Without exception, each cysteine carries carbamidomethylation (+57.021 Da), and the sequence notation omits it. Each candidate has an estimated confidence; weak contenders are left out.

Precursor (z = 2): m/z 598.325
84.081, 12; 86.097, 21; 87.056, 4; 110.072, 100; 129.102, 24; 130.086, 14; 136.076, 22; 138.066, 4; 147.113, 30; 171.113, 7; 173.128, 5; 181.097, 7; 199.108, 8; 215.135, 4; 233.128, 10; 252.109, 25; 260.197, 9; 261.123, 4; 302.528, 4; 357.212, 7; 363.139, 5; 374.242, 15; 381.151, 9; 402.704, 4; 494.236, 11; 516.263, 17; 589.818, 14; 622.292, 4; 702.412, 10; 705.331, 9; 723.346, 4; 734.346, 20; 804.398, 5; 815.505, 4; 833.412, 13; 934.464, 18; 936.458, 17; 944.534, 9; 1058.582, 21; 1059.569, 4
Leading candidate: NHELAKENLK
How sure: doubtful, 35%
Other candidates: NHLEAKENLK (doubtful, 25%); HNLEAKENLK (doubtful, 15%); other (doubtful, 25%)
These differ by one swap of neighbours.
Precursor neutral mass: 1194.635 Da
Ion assignments for the leading candidate:
  84.081 imm. K-NH3
  86.097 imm. L/I
  87.056 a1
  110.072 imm. H
  129.102 y1-H2O
  130.086 y1-NH3
  147.113 y1
  252.109 b2
  260.197 y2
  357.212 y3-NH3
  363.139 b3-H2O
  374.242 y3
  381.151 b3
  402.704 b7-H2O++
  494.236 b4
  516.263 b9-H2O++
  589.818 parent-NH3++
  702.412 y6
  804.398 b7-H2O
  815.505 y7
  936.458 b8
  944.534 y8

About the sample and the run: Digestion: trypsin. MS instrument: Q Exactive HF.